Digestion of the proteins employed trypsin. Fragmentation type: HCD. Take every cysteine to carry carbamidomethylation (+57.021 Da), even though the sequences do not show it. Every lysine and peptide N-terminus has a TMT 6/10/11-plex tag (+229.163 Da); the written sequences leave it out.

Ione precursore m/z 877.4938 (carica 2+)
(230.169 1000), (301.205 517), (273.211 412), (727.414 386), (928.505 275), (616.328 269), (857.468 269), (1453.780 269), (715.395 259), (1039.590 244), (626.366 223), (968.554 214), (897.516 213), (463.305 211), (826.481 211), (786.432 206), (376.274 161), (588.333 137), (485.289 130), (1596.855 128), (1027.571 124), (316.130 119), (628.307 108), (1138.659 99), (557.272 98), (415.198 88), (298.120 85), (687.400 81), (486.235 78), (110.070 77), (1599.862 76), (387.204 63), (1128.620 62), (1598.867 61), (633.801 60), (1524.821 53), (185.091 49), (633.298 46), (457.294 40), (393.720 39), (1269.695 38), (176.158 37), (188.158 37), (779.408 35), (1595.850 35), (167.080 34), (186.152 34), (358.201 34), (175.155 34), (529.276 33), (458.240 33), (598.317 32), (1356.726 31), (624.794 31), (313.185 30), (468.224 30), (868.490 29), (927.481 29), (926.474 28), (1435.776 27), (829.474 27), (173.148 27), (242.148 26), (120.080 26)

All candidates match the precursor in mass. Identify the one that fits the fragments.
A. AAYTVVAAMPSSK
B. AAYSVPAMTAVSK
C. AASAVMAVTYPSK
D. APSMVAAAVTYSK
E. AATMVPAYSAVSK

D
The counts of b and y ions that match are 5 for A, 5 for B, 5 for C, 21 for D and 5 for E.

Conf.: almost certain
Labelled peaks:
mz,ion
230.169,cleaved tag
301.205,b1
273.211,a1
727.414,y4
928.505,b8
616.328,b4
857.468,b7
1453.780,y12
715.395,b5
1039.590,y8
626.366,y3
968.554,y7
897.516,y6
463.305,y2
826.481,y5
786.432,b6
376.274,y1
588.333,a4
485.289,b3
1027.571,b9
316.130,PSM internal
1138.659,y9
557.272,PSMVAA internal
415.198,PSMV internal
298.120,PSM-H2O internal
687.400,a5
486.235,PSMVA internal
1128.620,b10
185.091,PS internal
457.294,a3
1269.695,y10
167.080,PS-H2O internal
598.317,b4-H2O
1356.726,y11
313.185,VAAA internal
868.490,p-H2O^2+
1435.776,y12-H2O
829.474,a7
242.148,VAA internal